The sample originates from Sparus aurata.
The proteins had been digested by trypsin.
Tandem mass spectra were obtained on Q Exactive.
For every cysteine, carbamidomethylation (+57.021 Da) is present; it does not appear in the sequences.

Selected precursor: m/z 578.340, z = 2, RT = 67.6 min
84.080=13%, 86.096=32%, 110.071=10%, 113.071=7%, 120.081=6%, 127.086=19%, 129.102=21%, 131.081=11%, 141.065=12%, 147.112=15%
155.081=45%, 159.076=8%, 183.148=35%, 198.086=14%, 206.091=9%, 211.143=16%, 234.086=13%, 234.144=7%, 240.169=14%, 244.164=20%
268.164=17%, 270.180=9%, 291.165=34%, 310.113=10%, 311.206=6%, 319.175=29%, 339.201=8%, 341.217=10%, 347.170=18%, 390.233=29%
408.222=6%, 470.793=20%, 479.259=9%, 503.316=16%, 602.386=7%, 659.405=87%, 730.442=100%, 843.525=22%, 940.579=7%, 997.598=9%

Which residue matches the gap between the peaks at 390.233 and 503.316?
Taking the difference yields 113.083, in agreement with leucine or isoleucine (L/I), residue mass 113.084.

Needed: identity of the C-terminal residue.
Lysine (K)

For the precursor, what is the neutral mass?
(m/z − 1.00728) × 2 = 1154.665 Da.

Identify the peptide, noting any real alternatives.
GTGPIAGVIVGSK
How sure: 99%
Other possibilities: nothing close

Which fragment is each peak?
147.11 y1; 234.14 y2; 291.17 y3; 390.23 y4; 503.32 y5; 602.39 y6; 659.41 y7; 730.44 y8; 843.53 y9; 940.58 y10; 470.79 y10^2+; 997.60 y11; 159.08 b2; 129.10 y1-H2O; 141.07 b2-H2O; 198.09 b3-H2O; 408.22 b5-H2O; 479.26 b6-H2O; 131.08 a2; 127.09 int. GP-CO; 155.08 int. GP; 183.15 int. PI-CO; 211.14 int. PI; 268.16 int. GPI; 270.18 int. GVI; 339.20 int. GPIA; 341.22 int. IAGV; 84.08 imm K-NH3; 86.10 imm L/I

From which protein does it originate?
Desmoplakin b (LOC115591463, A0A671W225), residues 1747 to 1759.

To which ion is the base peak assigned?
Peak at m/z 730.442, assigned y8: the last 8 residues (AGVIVGSK), charge 1+.

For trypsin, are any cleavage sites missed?
No, none.

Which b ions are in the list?
b2.